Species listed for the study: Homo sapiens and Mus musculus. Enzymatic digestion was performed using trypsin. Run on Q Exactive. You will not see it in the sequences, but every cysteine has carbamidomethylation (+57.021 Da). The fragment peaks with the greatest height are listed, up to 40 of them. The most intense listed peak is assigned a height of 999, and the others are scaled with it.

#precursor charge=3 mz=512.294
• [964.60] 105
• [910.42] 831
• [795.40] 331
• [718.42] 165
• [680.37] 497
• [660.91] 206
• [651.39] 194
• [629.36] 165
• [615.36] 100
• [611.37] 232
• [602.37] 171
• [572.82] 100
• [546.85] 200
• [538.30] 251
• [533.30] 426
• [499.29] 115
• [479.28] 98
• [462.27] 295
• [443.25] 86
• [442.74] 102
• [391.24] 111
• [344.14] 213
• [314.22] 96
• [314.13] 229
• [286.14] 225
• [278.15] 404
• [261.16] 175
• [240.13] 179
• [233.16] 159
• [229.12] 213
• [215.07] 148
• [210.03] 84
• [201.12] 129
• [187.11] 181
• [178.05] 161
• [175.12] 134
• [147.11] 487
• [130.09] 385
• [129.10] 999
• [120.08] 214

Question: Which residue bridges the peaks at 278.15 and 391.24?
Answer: Gap of 113.09 observed, consistent with residue mass 113.08 for leucine or isoleucine (L/I).

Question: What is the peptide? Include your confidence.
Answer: [+42.0106]-GDVEKGKKIFIMK [99%]

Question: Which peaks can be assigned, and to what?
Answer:
m/z 120.08: immonium F
m/z 129.10: y1-H2O
m/z 130.09: y1-NH3
m/z 147.11: y1
m/z 201.12: int(VE-CO)
m/z 215.07: b2
m/z 229.12: int(VE)
m/z 233.16: int(IF-CO)
m/z 261.16: int(IF)
m/z 278.15: y2
m/z 286.14: b5(2+)
m/z 314.13: b3
m/z 314.22: int(KGK)
m/z 344.14: int(DVE)
m/z 391.24: y3
m/z 442.74: b8(2+)
m/z 479.28: y12(3+)
m/z 499.29: b9(2+)
m/z 538.30: y4
m/z 546.85: y9(2+)
m/z 572.82: b10(2+)
m/z 602.37: y10-H2O(2+)
m/z 611.37: y10(2+)
m/z 629.36: b11(2+)
m/z 651.39: y5
m/z 660.91: y11(2+)
m/z 718.42: y12(2+)
m/z 964.60: y8